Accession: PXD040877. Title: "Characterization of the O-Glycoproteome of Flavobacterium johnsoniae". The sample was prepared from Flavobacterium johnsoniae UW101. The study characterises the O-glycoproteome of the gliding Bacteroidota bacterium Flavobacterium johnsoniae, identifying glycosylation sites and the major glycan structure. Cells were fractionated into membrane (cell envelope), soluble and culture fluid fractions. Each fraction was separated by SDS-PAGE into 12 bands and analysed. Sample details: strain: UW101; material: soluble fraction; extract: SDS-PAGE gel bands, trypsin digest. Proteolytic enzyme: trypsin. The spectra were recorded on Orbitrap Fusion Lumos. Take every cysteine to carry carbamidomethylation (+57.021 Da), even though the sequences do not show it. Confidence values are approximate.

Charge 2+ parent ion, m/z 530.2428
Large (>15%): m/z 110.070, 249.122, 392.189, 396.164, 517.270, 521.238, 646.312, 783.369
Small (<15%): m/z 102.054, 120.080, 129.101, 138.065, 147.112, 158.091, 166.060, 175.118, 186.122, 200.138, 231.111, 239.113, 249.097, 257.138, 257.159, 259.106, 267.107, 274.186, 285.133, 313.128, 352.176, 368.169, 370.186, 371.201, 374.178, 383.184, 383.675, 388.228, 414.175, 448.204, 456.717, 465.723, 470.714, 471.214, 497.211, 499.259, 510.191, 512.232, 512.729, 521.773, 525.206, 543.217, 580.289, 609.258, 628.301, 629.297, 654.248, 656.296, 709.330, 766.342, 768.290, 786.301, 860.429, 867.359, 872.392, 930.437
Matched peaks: 175.118 y1 +R, 274.186 y2 +V, 388.228 y3 +N, 517.270 y4 +E, 646.312 y5 +E, 783.369 y6 +H, 392.189 y6(2+), 930.437 y7 +F, 465.723 y7(2+), 414.175 b3 +EFH, 543.217 b4 +E, 786.301 b6 +EN, 158.091 y1-NH3, 257.159 y2-NH3, 371.201 y3-NH3, 499.259 y4-H2O, 628.301 y5-H2O, 766.342 y6-NH3, 383.184 y6-H2O(2+), 383.675 y6-NH3(2+), 456.717 y7-H2O(2+), 259.106 b2-H2O, 396.164 b3-H2O, 525.206 b4-H2O, 654.248 b5-H2O, 768.290 b6-H2O, 867.359 b7-H2O, 102.054 a1, 249.122 a2, 521.238 precursor-H2O(2+), 239.113 internal HE-CO, 249.097 internal HE-H2O, 257.138 internal FH-CO, 267.107 internal HE, 285.133 internal FH, 510.191 internal HEEN, 110.070 imm(H), 120.080 imm(F)
Possible peptides:
  EFHEENVR: 99%
Mods: none
Monoisotopic mass: 1058.4781 Da
Precursor error: -6.7 ppm
Share of listed intensity explained: 86%
Cleavages seen: 7 of 7
Protein's organism: Flavobacterium johnsoniae
Measured neutral mass: 1058.471 Da
Order not shown by the fragments: none